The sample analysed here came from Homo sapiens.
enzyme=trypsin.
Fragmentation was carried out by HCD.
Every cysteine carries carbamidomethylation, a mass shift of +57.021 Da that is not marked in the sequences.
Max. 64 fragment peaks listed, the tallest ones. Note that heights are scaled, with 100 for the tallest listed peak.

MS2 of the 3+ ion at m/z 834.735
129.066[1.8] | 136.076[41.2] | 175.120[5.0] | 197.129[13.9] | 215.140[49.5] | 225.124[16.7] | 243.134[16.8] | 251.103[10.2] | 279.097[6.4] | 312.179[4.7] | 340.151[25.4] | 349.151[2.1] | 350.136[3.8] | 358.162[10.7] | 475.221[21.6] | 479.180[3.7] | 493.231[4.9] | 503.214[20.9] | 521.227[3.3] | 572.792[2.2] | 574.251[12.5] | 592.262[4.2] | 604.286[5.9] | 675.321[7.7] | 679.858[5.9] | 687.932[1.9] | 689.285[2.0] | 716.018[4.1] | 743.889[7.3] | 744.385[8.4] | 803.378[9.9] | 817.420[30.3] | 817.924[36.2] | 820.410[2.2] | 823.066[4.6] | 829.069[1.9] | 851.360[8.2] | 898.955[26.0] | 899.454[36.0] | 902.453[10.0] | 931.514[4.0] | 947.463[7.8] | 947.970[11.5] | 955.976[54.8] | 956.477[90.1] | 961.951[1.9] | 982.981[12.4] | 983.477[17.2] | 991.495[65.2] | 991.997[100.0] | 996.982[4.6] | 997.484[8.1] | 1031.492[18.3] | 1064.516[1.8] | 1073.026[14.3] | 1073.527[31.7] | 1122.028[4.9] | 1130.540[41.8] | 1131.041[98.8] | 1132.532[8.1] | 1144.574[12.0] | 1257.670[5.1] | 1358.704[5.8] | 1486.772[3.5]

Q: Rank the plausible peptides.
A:
#1 EIDYANYFQTLIEVQAEYHR, 99%

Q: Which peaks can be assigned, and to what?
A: 175.120 (y1), 312.179 (y2), 604.286 (y4), 675.321 (y5), 803.378 (y6), 902.453 (y7), 1031.492 (y8), 1144.574 (y9), 572.792 (y9^2), 1257.670 (y10), 1358.704 (y11), 679.858 (y11^2), 1486.772 (y12), 743.889 (y12^2), 817.420 (y13^2), 898.955 (y14^2), 955.976 (y15^2), 991.495 (y16^2), 1073.026 (y17^2), 1130.540 (y18^2), 243.134 (b2), 358.162 (b3), 521.227 (b4), 592.262 (b5), 947.463 (y15-17^2), 982.981 (y16-17^2), 1064.516 (y17-17^2), 1122.028 (y18-17^2), 225.124 (b2-18), 340.151 (b3-18), 503.214 (b4-18), 574.251 (b5-18), 689.285 (b6-17), 851.360 (b7-18), 215.140 (a2), 493.231 (a4), 829.069 (prec-17^3), 251.103 (int DY-28), 279.097 (int DY), 349.151 (int YAN), 350.136 (int DYA), 136.076 (Imm-Y), 744.385 (y12^2 M+1), 817.924 (y13^2 M+1), 899.454 (y14^2 M+1), 947.970 (y15-17^2 M+1), 956.477 (y15^2 M+1), 983.477 (y16-17^2 M+1), 991.997 (y16^2 M+1), 1073.527 (y17^2 M+1), 1131.041 (y18^2 M+1)

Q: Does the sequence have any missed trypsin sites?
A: No missed cleavages.